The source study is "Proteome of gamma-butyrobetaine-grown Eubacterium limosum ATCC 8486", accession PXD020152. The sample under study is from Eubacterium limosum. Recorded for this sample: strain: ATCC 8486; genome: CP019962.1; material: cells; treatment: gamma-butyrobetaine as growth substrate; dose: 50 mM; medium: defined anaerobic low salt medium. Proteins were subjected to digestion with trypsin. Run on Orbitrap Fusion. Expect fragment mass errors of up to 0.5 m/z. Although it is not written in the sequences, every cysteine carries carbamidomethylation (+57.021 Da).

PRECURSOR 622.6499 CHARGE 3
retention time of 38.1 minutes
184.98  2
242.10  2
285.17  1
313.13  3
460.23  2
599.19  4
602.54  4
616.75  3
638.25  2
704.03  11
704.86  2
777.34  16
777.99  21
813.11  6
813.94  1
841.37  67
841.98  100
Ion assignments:
mz,ion
841.37,y16^2
777.34,y14^2
704.03,y13^2
813.11,y15^2
599.19,y17^3
616.75,precursor-H2O^3
313.13,b4
184.98,b2
242.10,b3
460.23,b5
Call: ALGAFMDTVVDALKDGDK
How sure: 0.90
Modifications: none
Chemical formula: C81H132N20O28S
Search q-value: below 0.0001
Taxon: Eubacterium limosum
Measured neutral mass: 1864.928 Da